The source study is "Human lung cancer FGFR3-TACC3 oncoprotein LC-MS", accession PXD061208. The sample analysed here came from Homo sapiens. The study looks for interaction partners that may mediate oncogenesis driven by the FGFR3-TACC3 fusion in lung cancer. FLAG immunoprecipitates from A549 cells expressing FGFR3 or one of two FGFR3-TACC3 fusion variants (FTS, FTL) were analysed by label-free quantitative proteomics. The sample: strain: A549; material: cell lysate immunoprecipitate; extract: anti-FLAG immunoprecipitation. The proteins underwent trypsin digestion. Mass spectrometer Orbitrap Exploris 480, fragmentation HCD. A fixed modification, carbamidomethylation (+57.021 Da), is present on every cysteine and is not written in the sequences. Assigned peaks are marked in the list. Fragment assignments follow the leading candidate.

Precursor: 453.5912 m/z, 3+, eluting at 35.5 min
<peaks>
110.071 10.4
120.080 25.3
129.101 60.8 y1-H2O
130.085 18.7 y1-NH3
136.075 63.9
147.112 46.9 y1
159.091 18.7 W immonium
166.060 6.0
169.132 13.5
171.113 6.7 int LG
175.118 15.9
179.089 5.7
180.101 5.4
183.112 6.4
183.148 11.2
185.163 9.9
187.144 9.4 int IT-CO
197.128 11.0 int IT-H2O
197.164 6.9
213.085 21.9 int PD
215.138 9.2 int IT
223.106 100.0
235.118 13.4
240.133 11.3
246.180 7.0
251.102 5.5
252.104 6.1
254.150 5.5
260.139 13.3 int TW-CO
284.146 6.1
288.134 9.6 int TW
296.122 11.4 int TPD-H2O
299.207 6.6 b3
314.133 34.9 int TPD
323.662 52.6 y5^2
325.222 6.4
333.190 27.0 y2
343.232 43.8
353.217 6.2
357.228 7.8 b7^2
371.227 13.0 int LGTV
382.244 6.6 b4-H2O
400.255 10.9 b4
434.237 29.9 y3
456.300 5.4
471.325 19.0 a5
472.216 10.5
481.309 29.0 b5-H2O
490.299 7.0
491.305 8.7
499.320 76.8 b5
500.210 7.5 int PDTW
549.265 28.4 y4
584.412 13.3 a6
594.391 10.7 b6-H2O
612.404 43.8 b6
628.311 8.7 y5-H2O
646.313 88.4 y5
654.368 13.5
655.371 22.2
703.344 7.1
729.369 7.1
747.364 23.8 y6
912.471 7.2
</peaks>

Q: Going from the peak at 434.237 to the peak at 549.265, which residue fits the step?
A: The distance between the peaks is 115.028, which fits the residue mass of aspartate (D), 115.027.

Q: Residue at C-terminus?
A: K, that is, lysine.

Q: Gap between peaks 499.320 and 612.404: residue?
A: The difference is 113.084, which corresponds to leucine or isoleucine (L/I), residue mass 113.084.

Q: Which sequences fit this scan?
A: KLGTVITPDTWK
Reliability: firm